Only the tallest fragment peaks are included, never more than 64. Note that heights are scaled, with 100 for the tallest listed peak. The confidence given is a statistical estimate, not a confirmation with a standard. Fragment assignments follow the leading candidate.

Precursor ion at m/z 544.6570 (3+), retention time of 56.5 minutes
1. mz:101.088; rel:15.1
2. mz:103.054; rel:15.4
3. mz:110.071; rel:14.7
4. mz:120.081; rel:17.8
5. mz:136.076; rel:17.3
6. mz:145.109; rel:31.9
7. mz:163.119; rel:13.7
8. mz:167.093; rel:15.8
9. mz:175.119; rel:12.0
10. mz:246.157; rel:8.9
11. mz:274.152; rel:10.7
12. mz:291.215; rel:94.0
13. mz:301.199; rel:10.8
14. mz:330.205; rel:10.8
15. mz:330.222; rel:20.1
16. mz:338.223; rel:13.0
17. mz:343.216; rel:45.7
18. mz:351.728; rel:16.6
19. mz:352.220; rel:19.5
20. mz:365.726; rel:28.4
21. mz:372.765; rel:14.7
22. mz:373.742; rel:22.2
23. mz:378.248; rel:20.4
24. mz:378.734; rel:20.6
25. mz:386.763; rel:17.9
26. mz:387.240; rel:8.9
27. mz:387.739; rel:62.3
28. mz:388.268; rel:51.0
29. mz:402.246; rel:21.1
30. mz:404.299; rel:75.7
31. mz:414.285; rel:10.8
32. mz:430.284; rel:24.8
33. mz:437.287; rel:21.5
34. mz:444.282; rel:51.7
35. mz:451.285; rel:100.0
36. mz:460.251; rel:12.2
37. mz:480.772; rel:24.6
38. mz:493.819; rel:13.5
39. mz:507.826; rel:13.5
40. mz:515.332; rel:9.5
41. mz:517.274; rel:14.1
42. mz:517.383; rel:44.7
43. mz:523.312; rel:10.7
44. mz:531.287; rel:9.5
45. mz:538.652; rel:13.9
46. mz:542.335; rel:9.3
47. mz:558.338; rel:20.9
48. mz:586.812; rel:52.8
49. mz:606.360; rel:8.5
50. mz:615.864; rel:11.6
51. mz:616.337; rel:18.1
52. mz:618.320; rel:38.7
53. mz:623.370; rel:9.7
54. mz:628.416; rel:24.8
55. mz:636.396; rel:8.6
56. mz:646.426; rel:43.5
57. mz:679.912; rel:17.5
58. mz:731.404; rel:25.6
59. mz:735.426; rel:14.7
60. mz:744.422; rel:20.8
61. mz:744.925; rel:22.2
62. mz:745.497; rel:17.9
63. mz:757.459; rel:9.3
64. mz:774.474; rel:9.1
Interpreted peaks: y1 +R = 175.12, y3 +LN = 402.25, y4 +E = 531.29, y5 +S = 618.32, y6 +I = 731.40, y9++ +K[+144.1021]IE = 623.37, y10++ +I = 679.91, b1 +[+144.1021]-E = 274.15, b2 +I = 387.24, b3++ +K[+144.1021] = 330.22, b4++ +I = 386.76, b5++ +E = 451.29, b6++ +I = 507.83, b8++ +SE = 615.86, b4-NH3++ = 378.25, b7-H2O++ = 542.34, a1 = 246.16, prec-H2O+++ = 538.65, int. K[+144.1021]IE = 515.33, int. IK[+144.1021]IE = 628.42, tag ion = 145.11
Match: [+144.1021]-EIK[+144.1021]IEISELNR (0.99)
Mods: an iTRAQ 4-plex tag on the N-terminus and an iTRAQ 4-plex tag on K3
Elemental formula: C66[13C]6H126N18[15N]2O22
Calculated mass: 1630.9498 Da
Error: -0.4 ppm
Bonds covered: 9 of 10
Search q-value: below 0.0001
Precursor neutral mass: 1630.949 Da

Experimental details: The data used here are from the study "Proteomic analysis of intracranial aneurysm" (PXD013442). Organism of origin: Homo sapiens. The sample: material: brain vessel tissue; groups in itraq mix: control and three intracranial aneurysm subgroups (pooled). The enzyme used for digestion was trypsin. Acquisition: HCD on LTQ Orbitrap.